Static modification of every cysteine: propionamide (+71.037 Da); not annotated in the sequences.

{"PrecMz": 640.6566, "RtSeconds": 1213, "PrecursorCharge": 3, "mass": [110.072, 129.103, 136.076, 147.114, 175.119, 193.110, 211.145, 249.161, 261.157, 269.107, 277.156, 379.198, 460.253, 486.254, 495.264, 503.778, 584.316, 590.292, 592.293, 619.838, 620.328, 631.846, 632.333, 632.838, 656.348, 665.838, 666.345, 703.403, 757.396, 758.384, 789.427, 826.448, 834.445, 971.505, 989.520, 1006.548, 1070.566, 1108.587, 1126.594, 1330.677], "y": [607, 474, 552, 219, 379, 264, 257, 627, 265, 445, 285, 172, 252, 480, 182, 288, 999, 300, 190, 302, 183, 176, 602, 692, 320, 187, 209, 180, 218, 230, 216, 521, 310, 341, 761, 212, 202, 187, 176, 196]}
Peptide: HMHALPAYLEHTEVSGK (prob. 90%)
Modifications: none
Theoretical neutral mass: 1918.9360 Da
Error: +6.2 ppm
Intensity explained: 29%
Bonds covered: 6 of 16
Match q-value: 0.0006
Protein: ATP-binding protein (SAMN02745219_01082, A0A1M6E0A6)
Neutral mass: 1918.948 Da
Peak annotations: Imm-H (110.072), y1-18 (129.103), Imm-Y (136.076), y1 (147.114), b2 (269.107), y7^2 (379.198), b5 (590.292), y6 (620.328), y12^2 (665.838), y12^2 M+1 (666.345), y7 (757.396), b7 (758.384), y12 (1330.677)

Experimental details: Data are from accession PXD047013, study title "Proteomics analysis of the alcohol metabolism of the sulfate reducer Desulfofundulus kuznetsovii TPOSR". Organism(s): Desulfofundulus sp. TPOSR. Conditions of this sample: strain: TPOSR (DSM 110707); genome: GCF_011393055.1; material: cells; treatment: lactate (20 mM) as electron donor; time: mid-exponential phase. The protease here was trypsin. The instrument was Orbitrap Exploris 480, and the fragmentation method was HCD.